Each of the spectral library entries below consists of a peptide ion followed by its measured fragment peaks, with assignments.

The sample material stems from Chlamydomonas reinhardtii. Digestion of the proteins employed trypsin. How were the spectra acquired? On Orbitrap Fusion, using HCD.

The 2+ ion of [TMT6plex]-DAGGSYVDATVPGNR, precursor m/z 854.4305
173.463 8
173.482 9
175.119 27 y1
230.170 32 intact tag
269.123 8 int. PGN
272.134 8 y2-NH3
273.212 10
345.197 49 b1
388.241 10 a2
409.185 11
416.234 15 b2
426.210 39 y4-NH3
443.236 54 y4
473.257 11 b3
530.275 8 b4
531.282 8
542.305 9 y5
617.305 20 b5
697.375 7
714.390 81 y7
715.392 100
717.390 8
780.370 26 b6
781.370 28
829.415 9 y8
830.414 12
833.420 31
846.428 69
846.918 57
879.443 10 b7
880.445 18
929.496 12
994.466 61 b8
995.472 96
1066.505 17
1067.506 20
1092.545 13
1093.565 8
1123.535 8
1124.535 8
1140.562 8
1149.542 15
1150.537 19
1166.551 9 b10
1167.555 26
1168.569 34
1179.591 8
1180.598 10
1237.604 17
1248.607 12
1249.623 18
1266.635 22
1267.626 31
1293.622 17
1294.634 35
1364.664 24
1365.671 63
1480.688 18
1534.726 11
1535.711 10
1551.745 22
1552.733 96
1554.730 51
1555.737 67
Certainty: very high

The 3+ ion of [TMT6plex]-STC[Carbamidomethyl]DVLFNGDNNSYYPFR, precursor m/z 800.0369
120.081 34 Imm-F
136.076 6 Imm-Y
173.472 29
175.119 18 y1
230.170 11 intact tag
262.119 6 int. FN
301.654 7
331.218 5
372.735 5
396.692 5
402.214 10 y3-NH3
418.252 4 b2
419.240 50 y3
430.288 11
437.254 6
437.756 6
469.252 7
469.758 9
502.280 6
533.773 6
543.371 12
566.800 5
582.303 23 y4
606.320 6
607.323 6
614.824 43
615.324 58
638.322 5
638.820 5
646.824 25
647.322 46
690.438 8
691.448 8
693.308 100 b4
695.306 6
743.456 11
745.372 14 y5
764.387 6 a5
792.376 96 b5
832.405 21 y6
837.501 7
877.473 6 a6
905.462 80 b6
906.453 25
946.439 11 y7
952.535 26
957.496 4
995.579 26
996.580 30
1021.553 10
1022.557 11
1043.496 5
1052.531 15 b7
1060.488 19 y8
1166.567 8 b8
1175.513 8 y9
1215.516 7 y10-NH3
1232.535 23 y10
1329.552 10 y11-NH3
1338.610 5 b10
1346.578 25 y11
1473.690 4
1493.651 12 y12
1930.681 10
Certainty: very high